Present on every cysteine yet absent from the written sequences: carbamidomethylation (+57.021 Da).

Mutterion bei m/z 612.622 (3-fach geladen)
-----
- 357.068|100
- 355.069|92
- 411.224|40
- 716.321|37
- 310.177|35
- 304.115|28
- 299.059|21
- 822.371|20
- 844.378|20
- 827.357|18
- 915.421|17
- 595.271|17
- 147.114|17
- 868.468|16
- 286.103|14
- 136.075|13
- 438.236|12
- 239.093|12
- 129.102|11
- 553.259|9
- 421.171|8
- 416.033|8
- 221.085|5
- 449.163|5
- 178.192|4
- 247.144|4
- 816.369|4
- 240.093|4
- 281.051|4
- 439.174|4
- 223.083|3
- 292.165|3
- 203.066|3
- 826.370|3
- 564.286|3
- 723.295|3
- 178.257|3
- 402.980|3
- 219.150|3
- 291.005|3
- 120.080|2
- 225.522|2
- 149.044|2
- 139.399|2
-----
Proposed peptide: VFIM[+15.9949]GEEVAQYDGAYK
Est. probability: 0.99
Chemical formula: C83H122N18O27S
Calculated mass: 1834.8448 Da
Matched intensity: 36%
Bonds covered: 10 of 15
Protein's organism: Trichoplusia ni
Measured neutral mass: 1834.844 Da
Annotation: 716.321 -> y6, 310.177 -> y2, 822.371 -> b7, 844.378 -> y7, 827.357 -> y7-NH3, 915.421 -> y8, 147.114 -> y1, 136.075 -> Y immonium, 438.236 -> y4, 129.102 -> y1-H2O, 553.259 -> y5, 247.144 -> b2, 292.165 -> y2-H2O, 826.370 -> y7-H2O, 564.286 -> b5, 219.150 -> a2, 120.080 -> F immonium

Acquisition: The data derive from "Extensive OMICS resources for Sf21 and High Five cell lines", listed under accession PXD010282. Organisms in this study: Spodoptera frugiperda and Trichoplusia ni. The sample: strain: High Five; material: cells; extract: tryptic peptides, high pH reversed-phase prefractionated; method: MaxQuant Andromeda peak list, HCD FTMS. Digested with trypsin. Charge deconvolution was applied to those fragments whose charge was readable.